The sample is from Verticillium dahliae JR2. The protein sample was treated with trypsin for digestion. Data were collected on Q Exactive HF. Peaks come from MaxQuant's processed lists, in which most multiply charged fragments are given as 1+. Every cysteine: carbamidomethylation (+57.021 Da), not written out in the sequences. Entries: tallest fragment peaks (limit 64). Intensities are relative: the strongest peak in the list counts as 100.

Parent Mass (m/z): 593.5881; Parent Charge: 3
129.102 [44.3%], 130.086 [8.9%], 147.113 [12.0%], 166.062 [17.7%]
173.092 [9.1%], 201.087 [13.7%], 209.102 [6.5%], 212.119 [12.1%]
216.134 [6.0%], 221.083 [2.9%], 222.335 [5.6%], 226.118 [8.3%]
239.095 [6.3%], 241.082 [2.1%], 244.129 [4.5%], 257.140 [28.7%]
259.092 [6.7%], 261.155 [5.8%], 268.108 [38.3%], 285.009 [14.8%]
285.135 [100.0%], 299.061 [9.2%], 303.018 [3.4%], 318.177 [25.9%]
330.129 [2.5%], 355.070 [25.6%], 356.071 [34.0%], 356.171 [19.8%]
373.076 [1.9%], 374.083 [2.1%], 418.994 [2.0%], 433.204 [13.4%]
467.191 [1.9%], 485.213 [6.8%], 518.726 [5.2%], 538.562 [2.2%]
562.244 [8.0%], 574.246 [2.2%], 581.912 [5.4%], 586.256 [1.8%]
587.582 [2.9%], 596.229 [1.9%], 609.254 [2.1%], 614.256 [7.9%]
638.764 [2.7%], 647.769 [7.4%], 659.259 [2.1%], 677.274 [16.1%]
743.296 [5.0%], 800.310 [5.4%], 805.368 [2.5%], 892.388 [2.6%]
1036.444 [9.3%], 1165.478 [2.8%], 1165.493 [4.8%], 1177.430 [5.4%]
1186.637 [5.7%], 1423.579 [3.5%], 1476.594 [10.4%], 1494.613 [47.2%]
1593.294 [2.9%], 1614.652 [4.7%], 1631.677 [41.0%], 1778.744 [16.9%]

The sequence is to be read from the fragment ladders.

The precursor has m/z 593.5881 and charge 3+, which gives a neutral mass of 1777.742 Da.

The y series goes from the C-terminus, and its starting value is water plus a proton (19.018):
y1 147.113: +128.095 = K
y2 261.155: +114.042 = N
y3 318.177: +57.022 = G
y4 433.204: +115.027 = perhaps D
y5 562.244: +129.040 = E
y6 677.274: +115.030 = D
y7 805.368: +128.094 = K
y8 892.388: +87.020 = S
y10 1036.444: +144.056 = perhaps G + S (order unknown)
y11 1165.493: +129.049 = E
y13 1423.579: +258.086 = perhaps E + E
y14 1494.613: +71.034 = A
y15 1631.677: +137.064 = H
MH+ minus the last y ion: 147.07 = F

With a proton (1.007) as the starting point, the b ladder from the N-terminus reads:
b2 285.135: +284.128 = perhaps F + H (order unknown)
b3 356.171: +71.036 = A
b4 485.213: +129.042 = E
b5 614.256: +129.043 = E
b6 743.296: +129.040 = E
b7 800.310: +57.014 = G

b 800.310 plus y 892.388 differs from the neutral mass plus two protons by 87.06 = S

Result: FHAEEEGSSKDE[115.027]GNK, incomplete where a mass is shown.

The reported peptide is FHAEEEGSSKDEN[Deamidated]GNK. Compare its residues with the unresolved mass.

The gap of 115.027 is N[Deamidated], calculated 115.027.
Peptide mass: 1777.739 Da (calculated).

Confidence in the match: 0.99
Peak labels: [(129.102, "y1-H2O"), (130.086, "y1-NH3"), (147.113, "y1"), (173.092, "internal AE-CO"), (201.087, "internal AE"), (209.102, "internal HA"), (216.134, "internal SK"), (241.082, "internal EE-H2O"), (244.129, "y2-NH3"), (257.140, "a2"), (259.092, "internal EE"), (261.155, "y2"), (285.135, "b2"), (318.177, "y3"), (330.129, "y6-H2O++"), (356.171, "b3"), (433.204, "y4"), (485.213, "b4"), (518.726, "y10++"), (562.244, "y5"), (574.246, "y11-H2O++"), (587.582, "precursor-H2O+++"), (609.254, "b11++"), (614.256, "b5"), (638.764, "y12-H2O++"), (647.769, "y12++"), (659.259, "y6-H2O"), (677.274, "y6"), (743.296, "b6"), (800.310, "b7"), (805.368, "y7"), (892.388, "y8"), (1036.444, "y10"), (1165.493, "y11"), (1423.579, "y13"), (1476.594, "y14-H2O"), (1494.613, "y14"), (1631.677, "y15"), (1778.744, "precursor")]